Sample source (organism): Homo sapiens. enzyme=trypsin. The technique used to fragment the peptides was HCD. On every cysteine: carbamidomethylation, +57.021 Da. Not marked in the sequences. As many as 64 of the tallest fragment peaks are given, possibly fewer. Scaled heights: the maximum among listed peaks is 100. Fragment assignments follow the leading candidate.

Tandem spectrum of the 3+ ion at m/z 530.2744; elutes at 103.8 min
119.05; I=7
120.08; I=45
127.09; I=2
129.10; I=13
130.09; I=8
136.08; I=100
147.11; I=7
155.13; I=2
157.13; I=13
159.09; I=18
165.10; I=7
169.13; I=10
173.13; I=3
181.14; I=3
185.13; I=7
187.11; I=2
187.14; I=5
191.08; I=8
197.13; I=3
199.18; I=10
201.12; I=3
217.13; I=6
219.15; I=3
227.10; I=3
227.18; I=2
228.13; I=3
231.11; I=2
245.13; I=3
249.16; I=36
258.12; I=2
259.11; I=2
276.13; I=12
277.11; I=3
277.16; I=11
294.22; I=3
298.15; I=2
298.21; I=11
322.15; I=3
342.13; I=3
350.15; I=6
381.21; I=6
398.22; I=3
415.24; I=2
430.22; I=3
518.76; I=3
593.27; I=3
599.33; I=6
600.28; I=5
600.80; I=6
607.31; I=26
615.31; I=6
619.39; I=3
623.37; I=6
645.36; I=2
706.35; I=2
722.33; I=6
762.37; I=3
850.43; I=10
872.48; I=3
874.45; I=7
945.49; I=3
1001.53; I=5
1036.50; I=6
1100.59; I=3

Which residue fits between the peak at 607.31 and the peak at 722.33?
The difference is 115.02, which corresponds to aspartate (D), residue mass 115.03.

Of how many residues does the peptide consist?
The peptide has 12 residues.

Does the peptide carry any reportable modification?
No, none.

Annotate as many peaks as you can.
129.10: y(1)-H2O | 130.09: y(1)-NH3 | 136.08: imm Y | 147.11: y(1) | 159.09: imm W | 199.18: int(LL-CO) | 201.12: y(2)-NH3 | 227.10: int(PE) | 227.18: int(LL) | 249.16: a(2) | 277.16: b(2) | 322.15: int(YW-CO) | 342.13: int(DPE) | 350.15: int(YW) | 381.21: y(3) | 518.76: y(8)++ | 593.27: int(YWKD) | 600.28: y(9)++ | 607.31: y(5) | 722.33: y(6) | 850.43: y(7) | 1036.50: y(8)

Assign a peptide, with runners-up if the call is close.
YLLYWKDPEYAK [99%]

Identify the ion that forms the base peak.
The annotation at m/z 136.08 is imm Y, which stands for the immonium ion of tyrosine.

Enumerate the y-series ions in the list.
y1, y3, y5, y6, y7, y8 and y9.

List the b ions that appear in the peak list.
b2.

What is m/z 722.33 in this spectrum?
m/z 722.33 corresponds to y(6), i.e. the last 6 residues (DPEYAK), charge 1+.